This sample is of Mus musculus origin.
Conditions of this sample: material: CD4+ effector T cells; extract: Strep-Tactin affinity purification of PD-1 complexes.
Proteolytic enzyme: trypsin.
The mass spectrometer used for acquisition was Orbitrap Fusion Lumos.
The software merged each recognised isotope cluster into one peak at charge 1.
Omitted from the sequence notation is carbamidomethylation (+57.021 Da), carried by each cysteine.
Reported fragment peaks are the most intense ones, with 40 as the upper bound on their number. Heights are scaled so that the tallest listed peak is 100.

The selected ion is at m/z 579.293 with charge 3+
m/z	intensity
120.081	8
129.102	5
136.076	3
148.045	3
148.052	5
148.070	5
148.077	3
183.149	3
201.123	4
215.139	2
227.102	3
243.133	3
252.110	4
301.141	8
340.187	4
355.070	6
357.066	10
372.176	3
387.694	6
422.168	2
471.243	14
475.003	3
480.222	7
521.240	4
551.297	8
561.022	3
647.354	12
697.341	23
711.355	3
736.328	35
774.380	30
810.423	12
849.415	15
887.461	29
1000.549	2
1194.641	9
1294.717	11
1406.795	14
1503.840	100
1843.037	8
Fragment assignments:
y3 +CDK	422.168
y4 +V	521.240
y6 +SQ	736.328
y7 +I	849.415
b6	774.380
b6^2+	387.694
b7 +I	887.461
b8 +I	1000.549
y1-18	129.102
PLE internal	340.187
Imm-Y	136.076
Sequences that fit:
- YRDPLEIISQVCDK | 90%
Elemental formula: C75H122N20O25S; Backbone bonds with an ion: 5 of 13; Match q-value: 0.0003; Protein: Immunity-related GTPase family M protein 3 (Igtp, Q9DCE9); Observed mass: 1734.857 Da